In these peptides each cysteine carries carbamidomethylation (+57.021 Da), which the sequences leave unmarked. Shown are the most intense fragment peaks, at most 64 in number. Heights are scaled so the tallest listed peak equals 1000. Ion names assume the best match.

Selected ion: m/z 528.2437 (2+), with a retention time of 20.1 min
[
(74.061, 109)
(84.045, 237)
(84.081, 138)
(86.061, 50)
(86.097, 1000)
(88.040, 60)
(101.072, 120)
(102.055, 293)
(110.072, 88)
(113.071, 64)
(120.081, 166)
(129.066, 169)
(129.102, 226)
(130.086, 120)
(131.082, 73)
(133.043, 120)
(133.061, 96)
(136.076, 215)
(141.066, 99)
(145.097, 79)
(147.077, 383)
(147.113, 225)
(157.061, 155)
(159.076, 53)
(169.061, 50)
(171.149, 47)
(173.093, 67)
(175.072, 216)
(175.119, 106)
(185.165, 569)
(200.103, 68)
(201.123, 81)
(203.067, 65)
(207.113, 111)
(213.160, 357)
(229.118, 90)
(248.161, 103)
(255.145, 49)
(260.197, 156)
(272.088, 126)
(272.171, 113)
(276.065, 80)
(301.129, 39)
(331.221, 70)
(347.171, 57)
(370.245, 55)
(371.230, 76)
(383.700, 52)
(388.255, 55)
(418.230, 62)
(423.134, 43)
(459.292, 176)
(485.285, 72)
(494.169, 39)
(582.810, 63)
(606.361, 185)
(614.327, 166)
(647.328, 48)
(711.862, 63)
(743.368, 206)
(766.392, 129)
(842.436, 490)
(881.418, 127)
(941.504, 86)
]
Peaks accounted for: 147.113 y1, 260.197 y2, 388.255 y3, 459.292 y4, 606.361 y5, 766.392 y6, 383.700 y6++, 881.418 y7, 175.072 b2, 129.102 y1-H2O, 130.086 y1-NH3, 370.245 y3-H2O, 371.230 y3-NH3, 157.061 b2-H2O, 272.088 b3-H2O, 147.077 a2, 347.171 int. FAQ, 423.134 int. DCF, 494.169 int. DCFA, 84.045 immonium Q-NH3, 84.081 immonium K-NH3, 86.097 immonium L/I, 88.040 immonium D, 101.072 immonium Q, 120.081 immonium F, 133.043 immonium C(cam)
Sequence: SSDCFAQLK
Reliability: 99%
Modified residues: only the fixed ones; Chemical formula: C44H70N12O16S; Precursor error: -2.4 ppm; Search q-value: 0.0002; Protein's organism: Myxococcus xanthus; Observed mass: 1054.473 Da; Stretches of unproven order: none

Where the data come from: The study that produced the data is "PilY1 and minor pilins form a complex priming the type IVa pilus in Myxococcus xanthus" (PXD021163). Sample source (organism): Myxococcus xanthus DK 1622. Recorded for this sample: strain: DK1622 derivative. The proteins underwent trypsin digestion. Measured on Q Exactive.